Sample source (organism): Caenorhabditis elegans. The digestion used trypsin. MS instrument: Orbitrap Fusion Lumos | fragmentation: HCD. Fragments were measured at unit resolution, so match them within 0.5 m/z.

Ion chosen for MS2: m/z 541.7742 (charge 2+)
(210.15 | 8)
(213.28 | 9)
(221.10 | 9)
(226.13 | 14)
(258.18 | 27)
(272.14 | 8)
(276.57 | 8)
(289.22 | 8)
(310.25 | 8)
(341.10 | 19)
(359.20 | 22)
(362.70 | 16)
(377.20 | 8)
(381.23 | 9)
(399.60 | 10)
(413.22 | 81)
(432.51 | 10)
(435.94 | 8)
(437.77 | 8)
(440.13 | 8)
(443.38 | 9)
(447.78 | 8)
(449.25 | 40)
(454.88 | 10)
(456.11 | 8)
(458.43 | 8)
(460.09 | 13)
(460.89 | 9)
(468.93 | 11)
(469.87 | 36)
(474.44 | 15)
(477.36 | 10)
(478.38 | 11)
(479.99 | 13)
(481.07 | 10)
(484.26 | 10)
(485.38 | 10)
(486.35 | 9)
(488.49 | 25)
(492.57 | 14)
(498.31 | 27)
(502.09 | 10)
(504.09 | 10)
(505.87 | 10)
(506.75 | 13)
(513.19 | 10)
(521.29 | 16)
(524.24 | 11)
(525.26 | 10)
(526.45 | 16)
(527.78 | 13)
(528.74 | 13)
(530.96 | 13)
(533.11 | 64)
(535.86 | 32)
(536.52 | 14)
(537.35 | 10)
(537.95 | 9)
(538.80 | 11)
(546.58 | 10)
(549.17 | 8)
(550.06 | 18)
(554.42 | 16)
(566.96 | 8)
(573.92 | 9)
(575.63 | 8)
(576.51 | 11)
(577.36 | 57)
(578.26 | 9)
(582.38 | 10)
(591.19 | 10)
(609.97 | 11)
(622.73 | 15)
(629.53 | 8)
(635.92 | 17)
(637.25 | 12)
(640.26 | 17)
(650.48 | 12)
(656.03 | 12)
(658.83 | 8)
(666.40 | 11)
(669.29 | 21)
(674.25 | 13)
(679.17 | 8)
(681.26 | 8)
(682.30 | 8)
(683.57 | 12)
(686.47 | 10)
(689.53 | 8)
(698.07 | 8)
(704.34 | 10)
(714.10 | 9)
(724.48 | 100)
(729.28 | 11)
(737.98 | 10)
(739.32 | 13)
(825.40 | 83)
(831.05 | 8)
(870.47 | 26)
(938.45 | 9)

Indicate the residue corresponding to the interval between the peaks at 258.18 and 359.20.
Difference 101.02, in line with threonine (T) (residue mass 101.05).

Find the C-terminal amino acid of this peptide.
Arginine (R).

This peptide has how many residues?
Its length is 9 residues.

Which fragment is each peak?
289.22 -> y2 +NR, 449.25 -> y3 +C[+57.0215], 577.36 -> y4 +K, 724.48 -> y5 +F, 825.40 -> y6 +T, 413.22 -> y6 2+, 938.45 -> y7 +L, 469.87 -> y7 2+, 258.18 -> b3 +SGL, 359.20 -> b4 +T, 272.14 -> y2-NH3, 533.11 -> precursor-H2O 2+, 578.26 -> y4 isotope

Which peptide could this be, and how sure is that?
SGLTFKC[+57.0215]NR (secure)

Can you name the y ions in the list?
y2, y3, y4, y5, y6 and y7.

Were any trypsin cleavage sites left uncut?
n = 1; after K6.

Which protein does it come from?
DUF1525 domain-containing protein (d1054.10, Q18943), residues 129 to 137.